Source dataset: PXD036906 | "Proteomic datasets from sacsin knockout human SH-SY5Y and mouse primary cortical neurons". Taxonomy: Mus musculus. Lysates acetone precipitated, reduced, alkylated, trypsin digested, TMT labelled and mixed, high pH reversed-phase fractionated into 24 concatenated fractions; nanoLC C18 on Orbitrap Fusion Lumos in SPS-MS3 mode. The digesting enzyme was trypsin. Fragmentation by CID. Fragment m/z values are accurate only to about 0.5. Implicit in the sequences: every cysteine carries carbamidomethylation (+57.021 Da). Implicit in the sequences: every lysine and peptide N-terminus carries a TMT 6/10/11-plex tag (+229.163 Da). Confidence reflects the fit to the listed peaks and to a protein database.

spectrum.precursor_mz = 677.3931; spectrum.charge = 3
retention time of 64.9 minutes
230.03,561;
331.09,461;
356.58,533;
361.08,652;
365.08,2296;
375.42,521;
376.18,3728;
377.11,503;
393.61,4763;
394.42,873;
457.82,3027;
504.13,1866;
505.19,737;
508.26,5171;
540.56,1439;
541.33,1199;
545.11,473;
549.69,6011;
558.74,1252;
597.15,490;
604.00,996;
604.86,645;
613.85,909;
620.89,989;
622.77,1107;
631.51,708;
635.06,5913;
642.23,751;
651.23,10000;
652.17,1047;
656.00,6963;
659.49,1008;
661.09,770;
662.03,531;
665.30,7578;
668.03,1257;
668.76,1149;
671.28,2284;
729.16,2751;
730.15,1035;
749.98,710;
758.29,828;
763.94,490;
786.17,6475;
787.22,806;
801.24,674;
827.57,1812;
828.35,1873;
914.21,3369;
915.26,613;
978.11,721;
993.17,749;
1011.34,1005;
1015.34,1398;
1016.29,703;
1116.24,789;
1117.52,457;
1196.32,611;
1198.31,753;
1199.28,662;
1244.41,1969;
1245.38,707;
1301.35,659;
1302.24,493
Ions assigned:
y1+ +K: 376.18
y2+ +Q: 504.13
y4+ +PQ: 729.16
y4++: 365.08
y5+ +G: 786.17
y5++: 393.61
b3+ +LTT: 545.11
b5+ +QQ: 801.24
b9+: 1244.41
b9++: 622.77
b10+ +G: 1301.35
b10++: 651.23
b13++ +PQQ: 827.57
b9-H2O++: 613.85
b10-H2O++: 642.23
y6++ or b6++: 457.82
y7++ or b7++: 508.26
b8-H2O++ or y8-H2O++: 549.69
y8++ or b8++: 558.74
y6+ or b6+: 914.21
y7+ or b7+: 1015.34
prec-H2O+++: 671.28
y1+ M+1: 377.11
y2+ M+1: 505.19
y4+ M+1: 730.15
y5+ M+1: 787.22
b9+ M+1: 1245.38
b10+ M+1: 1302.24
Possible identities:
- LTTQQITTQGPQQK (prob. 99%)
Molecular formula: C82[13C]8H154N22[15N]2O28
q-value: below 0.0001
Organism: Mus musculus
Precursor neutral mass: 2029.157 Da
Residues the ladder does not order: L1-T3, I6-Q9, P11-Q12